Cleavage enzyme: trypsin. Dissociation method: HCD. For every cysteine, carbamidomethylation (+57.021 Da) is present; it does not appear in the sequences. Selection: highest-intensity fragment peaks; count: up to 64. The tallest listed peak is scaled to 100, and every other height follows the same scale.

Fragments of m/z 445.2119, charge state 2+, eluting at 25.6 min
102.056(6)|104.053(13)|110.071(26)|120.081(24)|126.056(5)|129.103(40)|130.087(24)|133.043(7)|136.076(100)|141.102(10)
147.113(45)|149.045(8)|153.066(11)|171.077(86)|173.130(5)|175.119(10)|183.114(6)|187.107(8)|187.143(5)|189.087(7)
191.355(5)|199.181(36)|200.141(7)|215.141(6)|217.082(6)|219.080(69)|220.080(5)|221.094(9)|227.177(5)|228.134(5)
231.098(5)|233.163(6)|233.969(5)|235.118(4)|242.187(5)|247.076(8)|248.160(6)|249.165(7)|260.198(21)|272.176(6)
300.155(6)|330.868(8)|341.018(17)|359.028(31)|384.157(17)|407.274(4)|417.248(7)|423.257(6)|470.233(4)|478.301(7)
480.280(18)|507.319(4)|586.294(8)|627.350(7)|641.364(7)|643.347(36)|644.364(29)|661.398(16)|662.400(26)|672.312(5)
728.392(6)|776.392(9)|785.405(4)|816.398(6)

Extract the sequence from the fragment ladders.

The neutral mass calculated from the precursor m/z 445.2119 and charge 2+ is 888.409 Da.

y ladder (C-terminus first), start = water + proton (19.018):
y1 147.113: +128.095 = K
y2 260.198: +113.085 = L/I
y3 423.257: +163.059 = Y
y4 480.280: +57.023 = G
y5 643.347: +163.067 = Y
From: last y ion; to: whole peptide (MH+); difference: 246.07 = possibly D + M

That gives [gap 246.07]YGYLK; these steps do not settle the rest. L stands for leucine or isoleucine, which have the same mass.

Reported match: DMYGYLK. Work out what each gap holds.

246.07 Da is DM, whose residues add up to 246.067.
Peptide mass: 888.405 Da (calculated).

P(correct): 0.99
Annotation: 104.053 M immonium, 129.103 y1-H2O, 130.087 y1-NH3, 136.076 Y immonium, 147.113 y1, 219.080 a2, 242.187 y2-H2O, 247.076 b2, 260.198 y2, 384.157 YGY internal, 423.257 y3, 480.280 y4, 643.347 y5